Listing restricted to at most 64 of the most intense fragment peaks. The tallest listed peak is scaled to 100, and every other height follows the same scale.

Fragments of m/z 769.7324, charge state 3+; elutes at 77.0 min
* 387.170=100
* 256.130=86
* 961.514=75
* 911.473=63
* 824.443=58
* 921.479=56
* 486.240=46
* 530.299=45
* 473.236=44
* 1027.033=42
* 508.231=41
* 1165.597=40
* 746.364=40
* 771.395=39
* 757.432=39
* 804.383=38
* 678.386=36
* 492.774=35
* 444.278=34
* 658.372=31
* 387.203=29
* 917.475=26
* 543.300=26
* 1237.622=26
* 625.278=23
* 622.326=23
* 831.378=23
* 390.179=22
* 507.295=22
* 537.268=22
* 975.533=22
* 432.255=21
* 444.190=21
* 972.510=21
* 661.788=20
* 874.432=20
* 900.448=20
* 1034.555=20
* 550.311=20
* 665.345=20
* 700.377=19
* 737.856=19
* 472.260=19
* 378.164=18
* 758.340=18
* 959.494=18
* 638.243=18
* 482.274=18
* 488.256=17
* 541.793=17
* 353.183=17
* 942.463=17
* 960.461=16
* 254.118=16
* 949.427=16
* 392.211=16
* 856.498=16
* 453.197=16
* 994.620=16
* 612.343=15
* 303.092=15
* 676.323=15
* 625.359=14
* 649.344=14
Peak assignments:
444.278 y4
678.386 y6 +PH
921.479 y8 +NE
1034.555 y9 +L
1165.597 y10 +M
824.443 y16++
911.473 y18++ +SS
256.130 b3 +(ac)-AAA
387.170 b4 +M
486.240 b5 +V
Ranked matches:
- (ac)-AAAMVSSAGGLLAMLNEPHPSLK (prob. 90%)
Modified residues: acetylation on the N-terminus | Intensity explained: 29%

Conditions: Sample organism: Arabidopsis thaliana. The study asks how the kinetochore protein KNL2 is degraded in Arabidopsis and tests the role of the APC/C ubiquitin ligase. Tagged KNL2 was affinity-purified from Arabidopsis suspension cells, and the co-purified proteins were identified by gel-based LC-MS/MS to find interaction partners, including ubiquitin-pathway proteins. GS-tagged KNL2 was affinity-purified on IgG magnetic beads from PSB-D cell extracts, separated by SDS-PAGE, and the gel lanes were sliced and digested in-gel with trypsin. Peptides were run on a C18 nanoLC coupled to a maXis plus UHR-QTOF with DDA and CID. Conditions of this sample: extract: IgG bead affinity purification, in-gel tryptic digest. The proteins underwent trypsin digestion. Acquisition was done on maXis.